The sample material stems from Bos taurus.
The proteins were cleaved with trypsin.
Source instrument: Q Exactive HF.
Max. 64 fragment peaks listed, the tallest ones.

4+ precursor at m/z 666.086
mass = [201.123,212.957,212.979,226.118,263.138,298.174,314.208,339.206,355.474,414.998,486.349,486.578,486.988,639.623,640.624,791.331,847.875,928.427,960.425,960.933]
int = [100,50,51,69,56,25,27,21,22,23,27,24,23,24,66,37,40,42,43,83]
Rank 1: SLLLTTIPQIGSM(ox)EWSETLHNM(ox)K
P(correct): 0.60
Alternatives: other (prob. 0.40)
Peak annotations: 201.123 -> b2; 314.208 -> b3; 640.624 -> y16 3+; 791.331 -> y13 2+; 847.875 -> y14 2+; 928.427 -> y16-CH4SO 2+; 960.425 -> y16 2+; 960.933 -> y16 2+ isotope